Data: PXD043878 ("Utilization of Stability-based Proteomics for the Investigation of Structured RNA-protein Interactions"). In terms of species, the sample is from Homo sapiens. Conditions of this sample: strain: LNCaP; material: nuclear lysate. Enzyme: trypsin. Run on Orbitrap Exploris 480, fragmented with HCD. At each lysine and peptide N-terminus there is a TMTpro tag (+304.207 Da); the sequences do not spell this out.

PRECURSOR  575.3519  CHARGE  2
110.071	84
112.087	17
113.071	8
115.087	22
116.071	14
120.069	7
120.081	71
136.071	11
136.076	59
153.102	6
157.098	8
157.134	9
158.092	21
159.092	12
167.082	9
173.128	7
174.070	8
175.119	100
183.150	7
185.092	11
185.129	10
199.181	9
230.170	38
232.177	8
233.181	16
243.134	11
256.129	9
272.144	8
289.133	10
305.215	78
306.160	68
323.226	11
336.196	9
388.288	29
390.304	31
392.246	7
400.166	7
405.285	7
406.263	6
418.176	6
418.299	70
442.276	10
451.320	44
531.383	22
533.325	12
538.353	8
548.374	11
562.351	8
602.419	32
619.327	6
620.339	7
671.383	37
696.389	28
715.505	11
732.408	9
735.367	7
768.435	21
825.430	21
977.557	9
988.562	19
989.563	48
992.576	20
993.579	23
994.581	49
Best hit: ILAIEMR [very strong, 99%]
Mods: only the fixed ones; Error: -1.7 ppm; Cleavages seen: 6 of 6; Protein: E3 ubiquitin-protein ligase RNF213 (RNF213, Q63HN8); Taxon: Homo sapiens
Fragment annotation: 112.087 = Imm-R-17, 158.092 = y(1)-17, 175.119 = y(1), 289.133 = y(2)-17, 305.215 = cleaved tag, 306.160 = y(2), 390.304 = a(1), 418.176 = y(3)-17, 418.299 = b(1), 531.383 = b(2), 602.419 = b(3), 619.327 = y(5), 715.505 = b(4), 732.408 = y(6)